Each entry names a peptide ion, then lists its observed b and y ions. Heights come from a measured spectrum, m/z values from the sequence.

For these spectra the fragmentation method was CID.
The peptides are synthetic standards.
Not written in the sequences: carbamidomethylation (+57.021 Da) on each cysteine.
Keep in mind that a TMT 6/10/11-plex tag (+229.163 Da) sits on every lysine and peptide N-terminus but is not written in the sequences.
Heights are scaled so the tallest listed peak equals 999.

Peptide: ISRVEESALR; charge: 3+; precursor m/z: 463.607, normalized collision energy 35
175.119 250 y1
223.640 10 y4^2
288.203 50 y2
293.697 230 b3^2
343.254 90 b1
352.682 10 y6^2
359.240 70 y3
402.217 10 y7^2
407.753 390 b5^2
430.286 50 b2
446.272 380 y4
472.274 160 b6^2
480.267 10 y8^2
515.790 170 b7^2
523.783 60 y9^2
551.309 999 b8^2
575.315 340 y5
586.387 20 b3
607.851 779 b9^2
685.456 10 b4
704.357 120 y6
803.426 90 y7
1101.610 40 b8

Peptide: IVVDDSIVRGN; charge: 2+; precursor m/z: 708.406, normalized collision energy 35
343.254 230 b1
346.183 20 y3
442.323 240 b2
445.252 20 y4
541.391 150 b3
558.336 50 y5
613.869 480 b9^2
642.380 150 b10^2
645.368 759 y6
656.418 789 b4
760.395 549 y7
771.445 999 b5
858.477 170 b6
875.422 110 y8
971.561 170 b7
974.490 240 y9
1070.630 110 b8
1073.559 250 y10

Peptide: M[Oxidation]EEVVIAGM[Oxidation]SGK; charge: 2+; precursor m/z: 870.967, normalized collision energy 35
376.276 100 y1
377.206 70 b1
433.297 130 y2
506.248 90 b2
520.329 230 y3
635.291 240 b3
667.365 60 y4
724.386 529 y5
734.359 370 b4
795.423 999 y6
833.428 579 b5
908.507 490 y7
946.512 639 b6
1007.576 370 y8
1017.549 519 b7
1074.570 110 b8
1106.644 280 y9
1221.606 90 b9
1235.687 210 y10
1308.638 50 b10
1364.729 120 y11
1365.659 60 b11

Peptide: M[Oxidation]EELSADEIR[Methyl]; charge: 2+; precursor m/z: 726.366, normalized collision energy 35
302.219 999 y2
377.206 60 b1
431.261 809 y3
506.248 150 b2
546.288 50 y4
617.325 100 y5
635.291 170 b3
704.357 180 y6
748.375 90 b4
817.441 350 y7
835.407 50 b5
906.444 50 b6
946.484 250 y8
1021.471 669 b7
1075.527 290 y9
1150.514 769 b8
1263.598 230 b9

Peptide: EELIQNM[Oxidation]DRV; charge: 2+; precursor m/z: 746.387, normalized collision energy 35
274.187 37 y2
488.255 37 b2
601.339 37 b3
687.848 74 b9^2
714.424 999 b4
842.482 19 b5
1004.519 19 y8
1218.587 37 b8

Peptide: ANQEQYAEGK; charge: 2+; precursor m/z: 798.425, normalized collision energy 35
301.207 100 b1
376.276 120 y1
398.724 10 y5^2
415.250 220 b2
433.297 999 y2
543.309 340 b3
562.340 509 y3
633.377 480 y4
672.351 699 b4
800.410 30 b5
924.499 390 y6
963.473 450 b6
1034.510 370 b7
1053.541 250 y7
1163.553 829 b8
1181.600 140 y8
1220.574 140 b9
1295.643 330 y9